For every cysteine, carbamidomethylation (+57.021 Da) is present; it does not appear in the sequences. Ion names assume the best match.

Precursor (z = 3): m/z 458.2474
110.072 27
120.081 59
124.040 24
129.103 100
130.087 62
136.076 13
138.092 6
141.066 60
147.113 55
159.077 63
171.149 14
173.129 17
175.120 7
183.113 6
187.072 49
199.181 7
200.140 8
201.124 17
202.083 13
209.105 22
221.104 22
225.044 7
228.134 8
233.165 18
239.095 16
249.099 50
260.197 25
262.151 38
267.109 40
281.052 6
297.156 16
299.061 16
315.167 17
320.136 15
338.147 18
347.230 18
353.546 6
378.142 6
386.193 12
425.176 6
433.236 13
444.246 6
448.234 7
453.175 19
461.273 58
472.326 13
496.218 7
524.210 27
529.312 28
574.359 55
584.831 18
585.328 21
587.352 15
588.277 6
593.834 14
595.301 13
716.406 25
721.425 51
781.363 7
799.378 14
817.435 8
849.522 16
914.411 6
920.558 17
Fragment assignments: 110.072 [immonium H], 120.081 [immonium F], 129.103 [y1-H2O], 130.087 [y1-NH3], 147.113 [y1], 159.077 [a2], 173.129 [internal-SL-CO], 183.113 [internal-SL-H2O], 187.072 [b2], 200.140 [internal-AK], 201.124 [internal-SL], 202.083 [internal-NS], 209.105 [internal-HA], 228.134 [internal-LN], 249.099 [internal-EH-H2O], 260.197 [y2], 267.109 [internal-EH], 297.156 [internal-LNS-H2O], 315.167 [internal-LNS], 320.136 [internal-EHA-H2O], 338.147 [internal-EHA], 347.230 [y3], 425.176 [a4], 444.246 [y4-NH3], 453.175 [b4], 461.273 [y4], 496.218 [a5], 524.210 [b5], 529.312 [y9^2], 574.359 [y5], 584.831 [y10-H2O^2], 585.328 [y10-H2O^2 M+1], 593.834 [y10^2], 721.425 [y6], 781.363 [b7-H2O], 799.378 [b7], 849.522 [y7], 920.558 [y8]
Leading candidate: GEEHAKFLNSLK
Probability correct: 0.99
Modified residues: none
Molecular formula: C61H97N17O19
Precursor mass error: +4.2 ppm
Share of listed intensity explained: 74%
Bonds covered: 10 of 11
Protein's organism: Homo sapiens
Order taken from the database: G1-E2

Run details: organism=Homo sapiens. For digestion, trypsin was used. Fragmentation = HCD.